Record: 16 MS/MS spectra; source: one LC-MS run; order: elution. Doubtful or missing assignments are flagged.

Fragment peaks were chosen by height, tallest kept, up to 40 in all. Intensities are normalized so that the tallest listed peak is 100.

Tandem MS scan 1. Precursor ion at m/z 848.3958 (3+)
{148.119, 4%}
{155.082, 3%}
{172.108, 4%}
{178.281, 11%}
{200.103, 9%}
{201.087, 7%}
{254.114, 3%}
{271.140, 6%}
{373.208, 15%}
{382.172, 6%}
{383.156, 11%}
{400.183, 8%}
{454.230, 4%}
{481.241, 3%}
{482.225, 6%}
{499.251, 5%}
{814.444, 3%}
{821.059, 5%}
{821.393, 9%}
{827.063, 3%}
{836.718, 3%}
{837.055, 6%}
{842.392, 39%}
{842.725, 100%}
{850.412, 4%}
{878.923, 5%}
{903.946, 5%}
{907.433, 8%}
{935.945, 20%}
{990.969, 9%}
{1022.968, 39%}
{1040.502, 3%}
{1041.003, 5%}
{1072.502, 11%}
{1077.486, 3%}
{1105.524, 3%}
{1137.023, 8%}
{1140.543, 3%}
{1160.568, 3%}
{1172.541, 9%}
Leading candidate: QAAEVC[+71.0371]GGGGGGRPDM[+15.9949]AQAGGKQPEK (fairly high)
Peak assignments: y3 at 373.208, y8 at 814.444, y11 at 1160.568, y17++ at 850.412, y18++ at 878.923, y19++ at 907.433, y20++ at 935.945, y21++ at 1022.968, y22++ at 1072.502, y23++ at 1137.023, y24++ at 1172.541, b2 at 200.103, b3 at 271.140, b4 at 400.183, b5 at 499.251, y20-CH4SO++ at 903.946, y21-CH4SO++ at 990.969, y22-CH4SO++ at 1040.502, y24-CH4SO++ at 1140.543, b3-NH3 at 254.114, b4-H2O at 382.172, b4-NH3 at 383.156, b5-H2O at 481.241, b5-NH3 at 482.225, b23-NH3++ at 1077.486, a2 at 172.108, precursor-CH4SO+++ at 827.063, precursor-H2O+++ at 842.392, precursor-NH3+++ at 842.725, int AE at 201.087, y22-CH4SO++ 13C at 1041.003

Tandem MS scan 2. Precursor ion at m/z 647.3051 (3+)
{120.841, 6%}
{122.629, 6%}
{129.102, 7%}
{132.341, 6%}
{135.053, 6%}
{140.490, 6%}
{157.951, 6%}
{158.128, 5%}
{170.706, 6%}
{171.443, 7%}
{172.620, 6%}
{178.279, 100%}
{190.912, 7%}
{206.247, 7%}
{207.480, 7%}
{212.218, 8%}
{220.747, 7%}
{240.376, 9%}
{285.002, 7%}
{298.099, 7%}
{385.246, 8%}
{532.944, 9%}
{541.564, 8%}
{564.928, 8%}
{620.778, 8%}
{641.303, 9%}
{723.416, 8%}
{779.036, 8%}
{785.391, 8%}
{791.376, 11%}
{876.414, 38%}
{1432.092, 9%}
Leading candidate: unassigned

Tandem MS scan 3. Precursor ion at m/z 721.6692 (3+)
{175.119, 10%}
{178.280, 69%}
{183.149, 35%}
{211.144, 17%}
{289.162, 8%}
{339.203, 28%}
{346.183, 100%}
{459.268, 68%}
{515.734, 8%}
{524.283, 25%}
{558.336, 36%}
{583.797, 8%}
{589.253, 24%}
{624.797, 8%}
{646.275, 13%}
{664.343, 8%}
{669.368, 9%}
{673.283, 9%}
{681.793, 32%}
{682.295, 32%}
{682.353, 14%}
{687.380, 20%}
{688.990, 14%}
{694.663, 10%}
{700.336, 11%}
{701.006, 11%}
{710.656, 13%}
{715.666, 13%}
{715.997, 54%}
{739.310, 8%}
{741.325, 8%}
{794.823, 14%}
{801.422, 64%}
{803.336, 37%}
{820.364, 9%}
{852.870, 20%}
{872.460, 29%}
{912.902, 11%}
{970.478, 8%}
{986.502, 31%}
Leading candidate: unassigned

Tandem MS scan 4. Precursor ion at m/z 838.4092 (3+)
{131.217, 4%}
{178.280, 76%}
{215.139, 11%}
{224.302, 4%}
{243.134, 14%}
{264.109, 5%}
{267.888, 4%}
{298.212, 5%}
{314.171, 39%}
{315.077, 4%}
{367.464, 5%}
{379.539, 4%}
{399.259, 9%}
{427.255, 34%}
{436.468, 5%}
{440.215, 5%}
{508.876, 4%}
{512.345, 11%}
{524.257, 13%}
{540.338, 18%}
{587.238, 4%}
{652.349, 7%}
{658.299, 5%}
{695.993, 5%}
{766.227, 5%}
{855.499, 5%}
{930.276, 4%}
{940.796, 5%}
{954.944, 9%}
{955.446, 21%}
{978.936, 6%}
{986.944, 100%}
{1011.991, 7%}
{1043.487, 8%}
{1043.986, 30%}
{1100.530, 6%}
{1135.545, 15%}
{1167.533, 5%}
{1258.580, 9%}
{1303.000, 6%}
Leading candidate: no peptide assigned

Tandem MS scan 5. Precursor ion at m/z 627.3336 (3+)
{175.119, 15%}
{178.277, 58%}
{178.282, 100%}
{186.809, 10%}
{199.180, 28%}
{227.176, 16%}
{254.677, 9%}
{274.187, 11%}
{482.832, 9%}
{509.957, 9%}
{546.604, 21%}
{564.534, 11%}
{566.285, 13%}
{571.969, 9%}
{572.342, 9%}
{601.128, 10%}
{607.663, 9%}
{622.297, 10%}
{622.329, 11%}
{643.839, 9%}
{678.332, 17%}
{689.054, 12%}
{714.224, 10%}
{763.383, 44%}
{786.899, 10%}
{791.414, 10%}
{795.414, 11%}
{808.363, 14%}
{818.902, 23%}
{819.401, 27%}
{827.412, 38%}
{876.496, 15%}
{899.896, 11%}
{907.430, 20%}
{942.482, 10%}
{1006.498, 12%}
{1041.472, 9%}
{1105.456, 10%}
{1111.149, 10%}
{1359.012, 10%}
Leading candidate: LLQGLSHPEM[Oxidation]GHIYIR (fairly high)
Peak assignments: y1 at 175.119, y9++ at 566.285, y11++ at 678.332, y13++ at 763.383, y14++ at 827.412, b2 at 227.176, y14-CH4SO++ at 795.414, y14-NH3++ at 818.902, a2 at 199.180, y14-NH3++ 13C at 819.401

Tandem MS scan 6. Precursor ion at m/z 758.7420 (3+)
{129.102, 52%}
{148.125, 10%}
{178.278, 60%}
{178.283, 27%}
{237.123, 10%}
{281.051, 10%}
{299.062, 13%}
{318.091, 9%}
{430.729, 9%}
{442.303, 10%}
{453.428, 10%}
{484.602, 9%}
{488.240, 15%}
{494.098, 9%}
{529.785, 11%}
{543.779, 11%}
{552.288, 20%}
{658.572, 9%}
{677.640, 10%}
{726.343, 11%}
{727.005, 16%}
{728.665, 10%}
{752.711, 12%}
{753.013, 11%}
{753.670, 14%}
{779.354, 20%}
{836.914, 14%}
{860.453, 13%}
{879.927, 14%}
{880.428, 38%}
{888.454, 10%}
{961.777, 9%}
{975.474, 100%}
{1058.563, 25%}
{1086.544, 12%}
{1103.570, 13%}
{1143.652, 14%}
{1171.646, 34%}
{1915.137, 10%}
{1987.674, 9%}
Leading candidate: FLDTLRLEDWPELTLKER (very low)
Peak assignments: y9 at 1171.646, b9 at 1103.570, b9++ at 552.288, b9-NH3 at 1086.544, b9-NH3++ at 543.779

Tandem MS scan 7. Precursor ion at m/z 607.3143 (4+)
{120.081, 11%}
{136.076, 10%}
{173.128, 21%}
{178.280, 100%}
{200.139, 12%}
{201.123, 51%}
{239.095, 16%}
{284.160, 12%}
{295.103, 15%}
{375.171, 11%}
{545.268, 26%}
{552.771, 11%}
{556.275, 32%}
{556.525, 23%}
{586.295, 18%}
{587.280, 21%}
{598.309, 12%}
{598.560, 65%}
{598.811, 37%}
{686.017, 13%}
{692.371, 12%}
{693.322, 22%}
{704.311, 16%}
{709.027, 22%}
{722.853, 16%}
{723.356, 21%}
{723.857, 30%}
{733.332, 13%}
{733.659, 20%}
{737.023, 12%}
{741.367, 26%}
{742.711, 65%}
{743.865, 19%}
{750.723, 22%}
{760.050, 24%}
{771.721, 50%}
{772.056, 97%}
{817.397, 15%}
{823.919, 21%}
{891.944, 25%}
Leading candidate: no peptide assigned

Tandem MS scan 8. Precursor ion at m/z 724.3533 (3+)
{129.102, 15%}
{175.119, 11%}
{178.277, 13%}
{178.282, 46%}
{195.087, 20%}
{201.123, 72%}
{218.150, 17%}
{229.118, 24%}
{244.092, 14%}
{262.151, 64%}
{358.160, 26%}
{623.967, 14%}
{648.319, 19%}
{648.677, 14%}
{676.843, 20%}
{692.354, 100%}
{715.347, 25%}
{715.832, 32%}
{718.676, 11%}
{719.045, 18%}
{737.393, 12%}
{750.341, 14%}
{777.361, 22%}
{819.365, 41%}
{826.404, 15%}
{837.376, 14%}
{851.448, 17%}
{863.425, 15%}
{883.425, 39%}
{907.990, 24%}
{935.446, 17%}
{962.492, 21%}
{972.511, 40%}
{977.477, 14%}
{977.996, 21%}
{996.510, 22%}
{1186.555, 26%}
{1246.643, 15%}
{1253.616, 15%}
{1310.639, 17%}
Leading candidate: unidentified

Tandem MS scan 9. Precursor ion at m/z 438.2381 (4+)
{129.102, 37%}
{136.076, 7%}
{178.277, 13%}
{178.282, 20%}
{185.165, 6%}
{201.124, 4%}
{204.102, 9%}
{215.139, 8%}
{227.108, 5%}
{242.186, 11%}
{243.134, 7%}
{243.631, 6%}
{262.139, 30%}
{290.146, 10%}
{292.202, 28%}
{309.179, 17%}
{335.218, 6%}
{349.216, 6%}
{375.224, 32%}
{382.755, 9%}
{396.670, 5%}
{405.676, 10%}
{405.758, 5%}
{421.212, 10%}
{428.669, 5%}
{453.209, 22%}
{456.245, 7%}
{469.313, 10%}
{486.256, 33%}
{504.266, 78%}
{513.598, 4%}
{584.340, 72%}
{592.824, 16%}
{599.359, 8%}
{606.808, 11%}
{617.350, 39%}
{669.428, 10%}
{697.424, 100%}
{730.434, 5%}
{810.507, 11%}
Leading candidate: unidentified

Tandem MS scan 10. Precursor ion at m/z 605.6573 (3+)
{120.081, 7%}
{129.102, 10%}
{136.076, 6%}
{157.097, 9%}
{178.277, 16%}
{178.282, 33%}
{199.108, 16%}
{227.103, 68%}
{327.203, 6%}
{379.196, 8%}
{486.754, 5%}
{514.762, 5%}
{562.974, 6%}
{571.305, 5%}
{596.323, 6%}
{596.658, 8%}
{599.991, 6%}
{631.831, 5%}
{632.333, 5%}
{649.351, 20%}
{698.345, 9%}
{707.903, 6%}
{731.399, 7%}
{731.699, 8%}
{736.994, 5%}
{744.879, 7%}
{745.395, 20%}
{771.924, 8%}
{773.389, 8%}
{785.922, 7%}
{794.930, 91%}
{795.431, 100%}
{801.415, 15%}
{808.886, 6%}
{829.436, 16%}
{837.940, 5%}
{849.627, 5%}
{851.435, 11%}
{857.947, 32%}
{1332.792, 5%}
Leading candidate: no reliable match

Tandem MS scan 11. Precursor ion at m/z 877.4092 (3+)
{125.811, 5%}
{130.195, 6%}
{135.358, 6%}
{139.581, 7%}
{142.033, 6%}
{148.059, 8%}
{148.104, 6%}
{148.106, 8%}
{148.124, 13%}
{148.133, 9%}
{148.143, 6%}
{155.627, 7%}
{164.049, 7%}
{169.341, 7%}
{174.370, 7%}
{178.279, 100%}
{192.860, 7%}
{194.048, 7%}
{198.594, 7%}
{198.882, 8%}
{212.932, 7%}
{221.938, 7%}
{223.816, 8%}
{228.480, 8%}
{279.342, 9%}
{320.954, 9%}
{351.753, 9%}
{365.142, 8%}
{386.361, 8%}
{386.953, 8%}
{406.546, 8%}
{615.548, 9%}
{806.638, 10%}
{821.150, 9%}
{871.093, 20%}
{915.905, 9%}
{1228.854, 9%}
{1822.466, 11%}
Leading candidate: no confident match

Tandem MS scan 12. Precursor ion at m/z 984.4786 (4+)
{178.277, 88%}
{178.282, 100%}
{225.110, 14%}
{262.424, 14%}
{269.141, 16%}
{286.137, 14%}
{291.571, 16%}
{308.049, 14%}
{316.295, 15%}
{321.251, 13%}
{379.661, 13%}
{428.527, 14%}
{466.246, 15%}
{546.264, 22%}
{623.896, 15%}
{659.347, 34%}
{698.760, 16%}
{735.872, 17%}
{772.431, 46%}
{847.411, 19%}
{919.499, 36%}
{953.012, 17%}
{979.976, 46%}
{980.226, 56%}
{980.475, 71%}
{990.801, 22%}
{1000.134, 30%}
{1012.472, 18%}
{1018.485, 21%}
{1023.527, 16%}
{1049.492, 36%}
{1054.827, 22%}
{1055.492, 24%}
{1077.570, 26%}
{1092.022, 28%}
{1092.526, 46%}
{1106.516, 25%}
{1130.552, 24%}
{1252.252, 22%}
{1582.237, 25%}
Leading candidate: unknown

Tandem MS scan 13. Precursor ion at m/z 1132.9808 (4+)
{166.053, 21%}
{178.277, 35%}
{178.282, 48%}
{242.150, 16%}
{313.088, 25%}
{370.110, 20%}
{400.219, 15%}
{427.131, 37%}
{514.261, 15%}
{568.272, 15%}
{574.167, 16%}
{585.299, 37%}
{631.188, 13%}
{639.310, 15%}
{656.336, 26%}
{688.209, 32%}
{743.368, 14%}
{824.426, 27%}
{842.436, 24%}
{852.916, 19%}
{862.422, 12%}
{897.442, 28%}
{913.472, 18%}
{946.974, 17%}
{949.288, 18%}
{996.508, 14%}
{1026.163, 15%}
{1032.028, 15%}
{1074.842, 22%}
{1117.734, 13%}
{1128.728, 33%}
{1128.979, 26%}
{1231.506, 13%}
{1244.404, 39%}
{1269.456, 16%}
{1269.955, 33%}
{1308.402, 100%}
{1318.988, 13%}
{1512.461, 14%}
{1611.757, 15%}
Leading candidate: no reliable match

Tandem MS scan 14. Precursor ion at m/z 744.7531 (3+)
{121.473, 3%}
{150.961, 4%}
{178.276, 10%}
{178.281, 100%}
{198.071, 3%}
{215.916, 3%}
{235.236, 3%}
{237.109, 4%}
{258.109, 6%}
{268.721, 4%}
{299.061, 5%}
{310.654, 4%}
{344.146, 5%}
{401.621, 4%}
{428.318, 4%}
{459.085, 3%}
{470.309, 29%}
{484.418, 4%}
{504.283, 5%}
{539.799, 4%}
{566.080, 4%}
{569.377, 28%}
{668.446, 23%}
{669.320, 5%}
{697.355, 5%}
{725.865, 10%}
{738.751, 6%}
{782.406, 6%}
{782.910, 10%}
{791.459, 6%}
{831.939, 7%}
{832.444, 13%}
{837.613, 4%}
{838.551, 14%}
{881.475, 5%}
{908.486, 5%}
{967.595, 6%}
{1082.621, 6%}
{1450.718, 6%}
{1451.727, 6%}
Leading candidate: KFYDIGIAVAADEGLVVPVVR at M+1 (fairly high)
Peak assignments: y4 at 470.309, y5 at 569.377, y6 at 668.446, y8 at 838.551, y9 at 967.595, y10 at 1082.621, b8 at 908.486, b9++ at 504.283, b10++ at 539.799, b13++ at 697.355, b14 at 1450.718, b14++ at 725.865, b15++ at 782.406, b16++ at 831.939, b17++ at 881.475, precursor-NH3+++ at 738.751, int AAD at 258.109, b15++ 13C at 782.910, b16++ 13C at 832.444, b14 13C at 1451.727

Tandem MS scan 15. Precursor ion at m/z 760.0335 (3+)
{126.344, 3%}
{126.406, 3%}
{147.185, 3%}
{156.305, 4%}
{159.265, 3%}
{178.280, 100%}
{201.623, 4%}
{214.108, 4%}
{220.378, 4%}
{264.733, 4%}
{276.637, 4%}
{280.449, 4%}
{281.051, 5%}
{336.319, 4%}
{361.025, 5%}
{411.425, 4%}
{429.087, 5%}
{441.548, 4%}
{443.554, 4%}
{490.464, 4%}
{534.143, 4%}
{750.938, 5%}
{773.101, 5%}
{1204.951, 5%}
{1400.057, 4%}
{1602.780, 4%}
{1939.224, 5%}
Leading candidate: unknown

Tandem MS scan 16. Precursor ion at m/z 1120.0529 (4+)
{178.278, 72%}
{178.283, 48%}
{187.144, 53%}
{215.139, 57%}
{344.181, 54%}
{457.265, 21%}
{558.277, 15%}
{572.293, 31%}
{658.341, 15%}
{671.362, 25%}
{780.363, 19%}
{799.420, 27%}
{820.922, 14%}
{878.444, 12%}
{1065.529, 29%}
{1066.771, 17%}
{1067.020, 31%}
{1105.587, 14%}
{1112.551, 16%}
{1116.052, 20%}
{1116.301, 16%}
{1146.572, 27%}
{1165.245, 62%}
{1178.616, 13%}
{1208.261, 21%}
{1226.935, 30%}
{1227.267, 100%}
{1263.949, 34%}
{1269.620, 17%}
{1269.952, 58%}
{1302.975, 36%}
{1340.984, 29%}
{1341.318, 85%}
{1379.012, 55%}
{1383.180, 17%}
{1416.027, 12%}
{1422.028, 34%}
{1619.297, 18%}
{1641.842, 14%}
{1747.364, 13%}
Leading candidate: not identified

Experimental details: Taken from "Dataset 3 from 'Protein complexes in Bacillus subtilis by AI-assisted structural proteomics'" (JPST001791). Species of origin: Bacillus subtilis subsp. subtilis str. 168. Conditions of this sample: strain: 168; material: cells, soluble proteome; treatment: in-cell crosslinking with DSSO; extract: crosslinked peptides enriched by cation exchange and size exclusion chromatography. Proteins were subjected to digestion with trypsin. Which instrument? Orbitrap Fusion Lumos.